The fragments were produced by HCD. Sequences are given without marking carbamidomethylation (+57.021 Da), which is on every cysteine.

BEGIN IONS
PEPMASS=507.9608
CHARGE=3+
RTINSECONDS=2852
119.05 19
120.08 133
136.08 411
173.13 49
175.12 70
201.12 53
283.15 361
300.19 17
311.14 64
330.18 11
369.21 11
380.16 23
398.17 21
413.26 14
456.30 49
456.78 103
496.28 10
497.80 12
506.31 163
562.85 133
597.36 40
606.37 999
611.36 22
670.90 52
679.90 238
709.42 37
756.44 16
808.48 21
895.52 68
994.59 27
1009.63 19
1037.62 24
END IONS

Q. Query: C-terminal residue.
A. The residue is arginine (R).

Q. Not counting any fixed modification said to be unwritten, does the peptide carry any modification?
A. None to report.

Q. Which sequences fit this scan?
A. YFSLVSVNRPALR 99%

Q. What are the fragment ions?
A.
| m/z | ion |
|---|---|
| 175.12 | y1 +R |
| 456.30 | y4 +PAL |
| 413.26 | y7²⁺ +VNR |
| 456.78 | y8²⁺ +S |
| 506.31 | y9²⁺ +V |
| 562.85 | y10²⁺ +L |
| 606.37 | y11²⁺ +S |
| 679.90 | y12²⁺ +F |
| 311.14 | b2 +YF |
| 398.17 | b3 +S |
| 709.42 | y6-NH3 |
| 808.48 | y7-NH3 |
| 895.52 | y8-NH3 |
| 994.59 | y9-NH3 |
| 497.80 | y9-NH3²⁺ |
| 597.36 | y11-H2O²⁺ |
| 670.90 | y12-H2O²⁺ |
| 380.16 | b3-H2O |
| 283.15 | a2 |
| 173.13 | internal SL-CO |
| 201.12 | internal SL |
| 300.19 | internal SLV |
| 120.08 | immonium F |
| 136.08 | immonium Y |